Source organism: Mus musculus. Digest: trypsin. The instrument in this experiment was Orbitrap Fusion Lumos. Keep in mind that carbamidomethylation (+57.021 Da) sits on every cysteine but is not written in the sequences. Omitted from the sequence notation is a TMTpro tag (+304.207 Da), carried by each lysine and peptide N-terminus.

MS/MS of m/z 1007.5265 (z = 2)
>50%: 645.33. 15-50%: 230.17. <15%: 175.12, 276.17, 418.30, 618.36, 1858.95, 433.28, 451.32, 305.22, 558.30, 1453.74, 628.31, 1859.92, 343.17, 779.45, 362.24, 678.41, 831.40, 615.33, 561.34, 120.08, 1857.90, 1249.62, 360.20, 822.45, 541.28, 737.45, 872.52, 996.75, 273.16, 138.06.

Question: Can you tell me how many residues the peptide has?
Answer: 17 residues long.

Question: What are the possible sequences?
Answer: GAQGFGFTIADSPTGQR (99%)

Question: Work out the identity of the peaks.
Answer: 120.08: imm. F; 175.12: y1+; 305.22: cleaved tag; 343.17: y3-NH3+; 360.20: y3+; 362.24: b1+; 433.28: b2+; 541.28: y5-NH3+; 558.30: y5+; 561.34: b3+; 618.36: b4+; 628.31: y6-NH3+; 645.33: y6+; 822.45: b6+; 831.40: y8+; 1249.62: y12+; 1453.74: y14+